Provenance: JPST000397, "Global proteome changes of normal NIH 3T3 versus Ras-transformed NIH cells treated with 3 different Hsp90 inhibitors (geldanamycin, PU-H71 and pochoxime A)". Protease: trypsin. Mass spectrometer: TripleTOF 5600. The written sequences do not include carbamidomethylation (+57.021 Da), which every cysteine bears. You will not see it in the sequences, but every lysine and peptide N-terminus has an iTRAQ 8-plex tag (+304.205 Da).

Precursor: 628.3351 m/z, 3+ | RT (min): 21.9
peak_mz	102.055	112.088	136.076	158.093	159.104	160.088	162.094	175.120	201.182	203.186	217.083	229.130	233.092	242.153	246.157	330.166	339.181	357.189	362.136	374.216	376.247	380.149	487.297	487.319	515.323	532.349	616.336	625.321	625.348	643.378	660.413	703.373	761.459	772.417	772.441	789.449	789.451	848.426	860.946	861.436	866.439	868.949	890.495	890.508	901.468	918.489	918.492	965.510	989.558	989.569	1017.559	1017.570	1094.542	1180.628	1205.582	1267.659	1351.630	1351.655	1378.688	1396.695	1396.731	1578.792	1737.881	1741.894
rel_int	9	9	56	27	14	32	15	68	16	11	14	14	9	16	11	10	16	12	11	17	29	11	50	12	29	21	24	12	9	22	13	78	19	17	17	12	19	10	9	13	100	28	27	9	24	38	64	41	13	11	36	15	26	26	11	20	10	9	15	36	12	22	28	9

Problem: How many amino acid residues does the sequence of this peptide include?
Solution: 13 residues in total.

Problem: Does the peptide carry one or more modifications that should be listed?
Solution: No modification to report.

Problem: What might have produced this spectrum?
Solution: ARQEEVYSELQAR
Match confidence: confident

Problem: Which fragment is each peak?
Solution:
- y7, 866.439
- y6, 703.373
- y1, 175.120
- b5, 918.492
- imm Y, 136.076
- y4, 487.297
- y8, 965.510
- b6, 1017.559
- b9, 1396.695
- b1, 376.247
- b2-NH3, 515.323
- y1-NH3, 158.093
- a5, 890.495
- y9, 1094.542
- b7, 1180.628
- y5, 616.336
- b5-NH3, 901.468
- b3-NH3, 643.378
- b2, 532.349
- b8, 1267.659
- b4, 789.451
- a4, 761.459
- b4-NH3, 772.417
- y3, 374.216
- b9-H2O, 1378.688
- internal SE, 217.083
- y2-NH3, 229.130
- b3, 660.413
- b8-H2O(2+), 625.321
- y3-NH3, 357.189
- y2, 246.157
- y10-H2O, 1205.582
- a6, 989.569
- internal SEL, 330.166
- y7-H2O, 848.426
- imm E, 102.055
- imm R-NH3, 112.088
- y11, 1351.655

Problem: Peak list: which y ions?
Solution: y1, y2, y3, y4, y5, y6, y7, y8, y9 and y11.

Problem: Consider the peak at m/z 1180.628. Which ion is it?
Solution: The m/z 1180.628 peak is b7, meaning the first 7 residues (ARQEEVY), charge 1+.

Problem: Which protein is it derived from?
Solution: Plectin (Plec, Q9QXS1), residues 3363 to 3375.